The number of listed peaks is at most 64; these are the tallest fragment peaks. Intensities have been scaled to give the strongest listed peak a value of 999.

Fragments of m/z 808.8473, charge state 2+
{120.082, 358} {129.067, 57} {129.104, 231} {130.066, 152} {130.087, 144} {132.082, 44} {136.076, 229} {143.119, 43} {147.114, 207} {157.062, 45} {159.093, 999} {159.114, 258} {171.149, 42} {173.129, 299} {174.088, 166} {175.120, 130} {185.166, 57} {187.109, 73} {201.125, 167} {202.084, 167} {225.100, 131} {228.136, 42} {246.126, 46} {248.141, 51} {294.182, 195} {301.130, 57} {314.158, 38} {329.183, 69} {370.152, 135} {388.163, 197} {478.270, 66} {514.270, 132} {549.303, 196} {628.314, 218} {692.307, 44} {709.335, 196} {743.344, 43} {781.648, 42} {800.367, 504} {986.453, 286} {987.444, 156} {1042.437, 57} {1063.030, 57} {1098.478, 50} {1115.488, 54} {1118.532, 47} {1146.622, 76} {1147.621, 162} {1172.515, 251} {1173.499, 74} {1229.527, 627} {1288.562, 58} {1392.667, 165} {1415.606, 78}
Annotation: y1 at 147.114, y2 at 294.182, y4 at 514.270, y5 at 628.314, y6 at 743.344, y7 at 800.367, y8 at 986.453, y9 at 1115.488, y10 at 1172.515, y11 at 1229.527, y12 at 1415.606, b2 at 202.084, b3 at 388.163, y1-H2O at 129.104, y1-NH3 at 130.087, y9-NH3 at 1098.478, b3-H2O at 370.152, a2 at 174.088, int WGG at 301.130, imm. F at 120.082, imm. Y at 136.076, imm. W at 159.093
Putative peptide: NSWGGEWGDNGYFK - 0.99
Formula: C74H93N19O23
Theoretical neutral mass: 1615.6692 Da
Bond coverage: 11 of 13
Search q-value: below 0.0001
Order not shown by the fragments: N1-S2, G11-Y12

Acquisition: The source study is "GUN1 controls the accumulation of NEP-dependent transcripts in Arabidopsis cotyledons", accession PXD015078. The sample was sourced from Arabidopsis thaliana. Sample conditions: strain: Col-0; genotype: wild type; material: seedlings (cotyledons); treatment: lincomycin; time: 6 days after sowing; extract: soluble protein fraction. Proteolysis was carried out with trypsin. Data were collected on Q Exactive.